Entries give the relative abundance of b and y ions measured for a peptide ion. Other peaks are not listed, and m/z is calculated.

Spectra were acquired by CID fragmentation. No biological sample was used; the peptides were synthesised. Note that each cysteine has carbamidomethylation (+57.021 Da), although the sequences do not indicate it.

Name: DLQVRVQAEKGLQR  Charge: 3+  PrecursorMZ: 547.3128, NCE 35
```
    175.119(33) = y1
    208.634(3) = y3^2+
    229.118(90) = b2
    237.145(8) = y4^2+
    303.178(29) = y2
    306.677(11) = b5^2+
    357.177(122) = b3
    365.714(15) = y6^2+
    416.262(59) = y3
    420.240(14) = b7^2+
    456.245(100) = b4
    473.283(688) = y4
    514.796(87) = y9^2+
    520.280(43) = b9^2+
    584.328(105) = b10^2+
    592.847(235) = y10^2+
    601.378(265) = y5
    612.346(115) = b5
    612.838(115) = b11^2+
    642.381(668) = y11^2+
    669.380(20) = b12^2+
    706.410(999) = y12^2+
    711.415(110) = b6
    730.421(102) = y6
    733.410(34) = b13^2+
    762.952(10) = y13^2+
    801.458(125) = y7
    839.473(92) = b7
    910.510(75) = b8
    929.516(15) = y8
    1028.585(12) = y9
    1039.553(192) = b9
    1167.648(2) = b10
    1224.670(1) = b11
    1337.754(1) = b12
```

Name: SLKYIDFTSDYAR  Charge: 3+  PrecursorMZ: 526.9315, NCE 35
```
    175.119(44) = y1
    201.123(29) = b2
    246.156(50) = y2
    262.627(8) = y4^2+
    303.186(12) = b5^2+
    306.143(194) = y5^2+
    329.218(72) = b3
    356.667(234) = y6^2+
    360.700(35) = b6^2+
    409.219(437) = y3
    430.201(117) = y7^2+
    434.234(143) = b7^2+
    484.758(768) = b8^2+
    487.714(53) = y8^2+
    492.282(21) = b4
    524.246(28) = y4
    544.256(17) = y9^2+
    585.787(167) = b10^2+
    605.366(88) = b5
    611.278(999) = y5
    625.788(11) = y10^2+
    667.319(72) = b11^2+
    689.836(172) = y11^2+
    702.838(39) = b12^2+
    712.326(186) = y6
    720.393(185) = b6
    746.378(7) = y12^2+
    859.394(21) = y7
    867.461(157) = b7
    968.509(80) = b8
    974.421(1) = y8
    1055.541(4) = b9
    1170.568(1) = b10
```

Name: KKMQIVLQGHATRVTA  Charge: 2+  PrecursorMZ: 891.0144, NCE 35
```
    257.197(5) = b2
    290.171(3) = y3
    388.238(21) = b3
    446.272(37) = y4
    485.299(8) = b8^2+
    516.296(44) = b4
    527.294(3) = y10^2+
    547.320(66) = y5
    582.340(18) = b10^2+
    618.357(141) = y6
    629.380(96) = b5
    633.370(16) = y12^2+
    668.382(24) = b12^2+
    697.399(42) = y13^2+
    728.449(158) = b6
    746.432(247) = b13^2+
    755.416(120) = y7
    762.919(154) = y14^2+
    795.967(394) = b14^2+
    812.437(378) = y8
    826.967(378) = y15^2+
    841.533(159) = b7
    846.491(999) = b15^2+
    940.496(304) = y9
    969.591(170) = b8
    1026.613(50) = b9
    1053.580(416) = y10
    1152.648(348) = y11
    1163.672(104) = b10
    1234.709(109) = b11
    1265.732(148) = y12
    1335.757(32) = b12
    1393.791(99) = y13
    1491.858(9) = b13
    1524.832(94) = y14
    1652.927(10) = y15
```